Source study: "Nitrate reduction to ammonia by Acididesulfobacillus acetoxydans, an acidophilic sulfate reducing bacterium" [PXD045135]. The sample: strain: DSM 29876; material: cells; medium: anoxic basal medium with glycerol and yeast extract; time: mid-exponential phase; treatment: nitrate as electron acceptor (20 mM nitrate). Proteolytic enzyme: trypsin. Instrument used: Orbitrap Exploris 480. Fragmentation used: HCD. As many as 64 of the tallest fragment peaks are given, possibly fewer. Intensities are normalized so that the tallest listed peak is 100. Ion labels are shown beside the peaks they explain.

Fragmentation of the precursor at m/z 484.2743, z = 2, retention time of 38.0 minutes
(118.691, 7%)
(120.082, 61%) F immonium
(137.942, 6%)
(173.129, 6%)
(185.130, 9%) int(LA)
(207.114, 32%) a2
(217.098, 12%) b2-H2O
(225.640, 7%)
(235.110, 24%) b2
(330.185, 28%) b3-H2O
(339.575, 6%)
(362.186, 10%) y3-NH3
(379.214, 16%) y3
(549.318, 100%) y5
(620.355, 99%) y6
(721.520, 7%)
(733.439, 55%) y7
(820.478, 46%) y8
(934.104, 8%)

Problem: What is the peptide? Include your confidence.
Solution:
#1 FSLAGIFGR (prob. 99%)

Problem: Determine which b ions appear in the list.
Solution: b2.

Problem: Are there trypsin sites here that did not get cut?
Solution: Count: 0.

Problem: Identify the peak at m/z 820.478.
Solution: The m/z 820.478 peak is y8, meaning the last 8 residues (SLAGIFGR), charge 1+.